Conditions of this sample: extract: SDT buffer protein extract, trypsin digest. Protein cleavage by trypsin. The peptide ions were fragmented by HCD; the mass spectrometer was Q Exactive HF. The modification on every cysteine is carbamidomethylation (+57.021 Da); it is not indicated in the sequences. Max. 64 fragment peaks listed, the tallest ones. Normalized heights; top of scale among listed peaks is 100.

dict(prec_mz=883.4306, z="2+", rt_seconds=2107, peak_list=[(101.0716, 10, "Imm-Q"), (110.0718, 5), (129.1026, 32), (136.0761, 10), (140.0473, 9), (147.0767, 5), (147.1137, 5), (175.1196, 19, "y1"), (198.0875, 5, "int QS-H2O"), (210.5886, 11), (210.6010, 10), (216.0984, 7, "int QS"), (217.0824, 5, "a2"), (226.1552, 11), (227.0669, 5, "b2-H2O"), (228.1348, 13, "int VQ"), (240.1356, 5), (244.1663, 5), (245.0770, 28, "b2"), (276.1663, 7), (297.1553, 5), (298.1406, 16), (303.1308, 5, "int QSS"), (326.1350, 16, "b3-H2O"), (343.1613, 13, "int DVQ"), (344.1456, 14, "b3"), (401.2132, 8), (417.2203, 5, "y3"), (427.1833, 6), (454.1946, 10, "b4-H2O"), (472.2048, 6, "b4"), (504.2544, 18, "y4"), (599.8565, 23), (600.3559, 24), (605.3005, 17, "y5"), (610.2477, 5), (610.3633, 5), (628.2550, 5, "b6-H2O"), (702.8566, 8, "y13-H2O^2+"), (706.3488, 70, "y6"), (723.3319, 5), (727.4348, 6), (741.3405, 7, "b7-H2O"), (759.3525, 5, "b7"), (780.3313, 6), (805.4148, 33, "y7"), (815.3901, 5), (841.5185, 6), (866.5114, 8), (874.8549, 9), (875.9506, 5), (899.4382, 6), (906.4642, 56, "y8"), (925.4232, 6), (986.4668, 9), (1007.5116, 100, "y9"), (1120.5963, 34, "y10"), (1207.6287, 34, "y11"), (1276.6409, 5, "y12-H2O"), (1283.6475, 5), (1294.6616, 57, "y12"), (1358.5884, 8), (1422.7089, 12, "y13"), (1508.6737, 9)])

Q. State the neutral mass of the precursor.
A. 1764.847 Da, the result of (m/z minus 1.00728) times 2.

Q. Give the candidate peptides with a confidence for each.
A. EDVQSSLTTVTTSNQR, 99%

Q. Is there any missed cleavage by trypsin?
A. Missed sites: 0.

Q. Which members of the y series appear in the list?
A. y1, y3, y4, y5, y6, y7, y8, y9, y10, y11, y12 and y13.

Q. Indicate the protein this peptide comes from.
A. F-actin-uncapping protein LRRC16A-like isoform X1 (LOC116297813, A0A6P8I388, Actinia tenebrosa), residues 803 to 818.